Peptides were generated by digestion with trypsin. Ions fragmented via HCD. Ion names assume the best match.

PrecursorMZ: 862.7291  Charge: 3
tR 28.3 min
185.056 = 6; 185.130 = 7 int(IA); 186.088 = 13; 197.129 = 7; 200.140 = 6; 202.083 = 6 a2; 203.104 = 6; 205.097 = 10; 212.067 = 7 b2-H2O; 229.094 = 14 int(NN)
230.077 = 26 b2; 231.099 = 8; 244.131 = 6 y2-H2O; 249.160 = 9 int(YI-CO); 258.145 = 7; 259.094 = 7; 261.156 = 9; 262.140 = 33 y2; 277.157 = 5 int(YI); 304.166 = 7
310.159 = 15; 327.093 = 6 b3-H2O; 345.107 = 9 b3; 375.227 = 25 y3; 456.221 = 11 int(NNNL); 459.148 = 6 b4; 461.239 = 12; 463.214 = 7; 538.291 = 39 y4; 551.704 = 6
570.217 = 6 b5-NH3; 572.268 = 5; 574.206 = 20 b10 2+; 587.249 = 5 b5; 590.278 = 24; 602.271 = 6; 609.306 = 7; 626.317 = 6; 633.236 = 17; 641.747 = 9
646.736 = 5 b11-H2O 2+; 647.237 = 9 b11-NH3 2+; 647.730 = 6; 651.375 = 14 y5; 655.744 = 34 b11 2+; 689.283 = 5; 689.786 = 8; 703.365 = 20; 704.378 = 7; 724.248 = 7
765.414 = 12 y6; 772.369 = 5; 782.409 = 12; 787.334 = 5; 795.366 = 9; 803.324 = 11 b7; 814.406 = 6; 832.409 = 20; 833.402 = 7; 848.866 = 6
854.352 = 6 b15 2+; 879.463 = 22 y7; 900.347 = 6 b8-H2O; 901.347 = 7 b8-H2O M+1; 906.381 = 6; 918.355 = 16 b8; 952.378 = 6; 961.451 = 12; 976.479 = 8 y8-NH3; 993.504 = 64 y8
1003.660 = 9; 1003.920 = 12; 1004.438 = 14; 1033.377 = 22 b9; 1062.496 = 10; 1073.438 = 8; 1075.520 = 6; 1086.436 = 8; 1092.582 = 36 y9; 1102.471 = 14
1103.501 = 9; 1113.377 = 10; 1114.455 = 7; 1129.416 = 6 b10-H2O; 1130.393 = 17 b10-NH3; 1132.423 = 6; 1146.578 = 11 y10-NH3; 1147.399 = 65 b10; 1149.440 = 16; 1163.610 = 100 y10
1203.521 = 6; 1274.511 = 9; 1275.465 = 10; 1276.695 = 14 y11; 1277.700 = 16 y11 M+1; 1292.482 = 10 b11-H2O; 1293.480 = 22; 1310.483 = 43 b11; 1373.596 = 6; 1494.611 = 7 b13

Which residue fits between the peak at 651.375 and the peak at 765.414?
The gap amounts to 114.039; the matching residue is asparagine (N) at residue mass 114.043.

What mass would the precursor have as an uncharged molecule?
2585.165 Da, obtained as 3 × (m/z − 1.00728).

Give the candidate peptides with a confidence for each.
DNDNKTDDDNYIAVNNNLYLDK, confident, 99%